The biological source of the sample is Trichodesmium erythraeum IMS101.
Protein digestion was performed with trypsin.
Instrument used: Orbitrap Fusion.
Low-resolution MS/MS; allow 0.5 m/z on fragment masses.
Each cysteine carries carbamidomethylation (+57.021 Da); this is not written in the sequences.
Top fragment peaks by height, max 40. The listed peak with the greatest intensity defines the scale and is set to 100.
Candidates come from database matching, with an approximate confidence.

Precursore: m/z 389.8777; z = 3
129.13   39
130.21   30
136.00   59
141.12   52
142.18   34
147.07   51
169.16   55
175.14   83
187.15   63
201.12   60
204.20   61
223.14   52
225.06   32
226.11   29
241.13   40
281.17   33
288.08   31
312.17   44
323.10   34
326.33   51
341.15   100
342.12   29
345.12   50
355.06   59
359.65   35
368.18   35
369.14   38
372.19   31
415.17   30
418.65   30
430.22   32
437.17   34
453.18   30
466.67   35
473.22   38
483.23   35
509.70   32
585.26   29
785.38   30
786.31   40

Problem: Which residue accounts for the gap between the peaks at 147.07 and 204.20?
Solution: The residue mass of glycine (G) is 57.02, which matches the gap of 57.13.

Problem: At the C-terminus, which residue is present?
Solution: Lysine [K].

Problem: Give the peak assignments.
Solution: y1 +K 147.07, y2 +G 204.20, y3 +H 341.15, y5 +LM 585.26, y7 +AE 785.38, b3 +ITP 312.17, b9²⁺ 483.23, a2 187.15

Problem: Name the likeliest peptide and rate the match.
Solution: {"ITPAAELMHGK": "confident, 99%"}

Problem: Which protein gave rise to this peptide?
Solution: Anthranilate synthase, component II (Tery_5029, Q10UY3), residues 99 to 109.

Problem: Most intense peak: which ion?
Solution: The ion observed at m/z 341.15 is y3. It represents the last 3 residues (HGK), charge 1+.

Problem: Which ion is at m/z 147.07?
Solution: The ion observed at m/z 147.07 is y1. It represents the last residue (K), charge 1+.